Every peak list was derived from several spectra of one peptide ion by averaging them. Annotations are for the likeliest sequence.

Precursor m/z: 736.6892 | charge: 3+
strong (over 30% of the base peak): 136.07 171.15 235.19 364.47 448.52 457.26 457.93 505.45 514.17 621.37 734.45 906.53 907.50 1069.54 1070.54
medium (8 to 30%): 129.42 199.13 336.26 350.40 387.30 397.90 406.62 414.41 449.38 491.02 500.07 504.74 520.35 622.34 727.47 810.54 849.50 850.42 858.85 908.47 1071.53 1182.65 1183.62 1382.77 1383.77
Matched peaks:
520.35  y(4)
621.37  y(5)
734.45  y(6)
849.50  y(7)
906.53  y(8)
1069.54  y(9)
1182.65  y(10)
1382.77  y(12)
858.85  y(15)++
199.13  b(2)
727.47  b(6)
364.47  b(6)++
457.26  b(8)++
514.17  b(9)++
387.30  y(3)-H2O
504.74  b(9)-H2O++
171.15  a(2)
136.07  imm(Y)
622.34  y(5) isotope
Shortlist:
* TPYMPHVSLLYGDLTDEEK, 0.99
Mods: none
Monoisotopic mass: 2207.0456 Da
Explained intensity: 52%
Backbone bonds with an ion: 12 of 18
Residues the ladder does not order: T1-P2, Y3-M4, P5-H6, D16-K19

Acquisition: Sample species: Zea mays. The spectra were recorded with HCD fragmentation. MS2 resolution: low (0.5 m/z tolerance).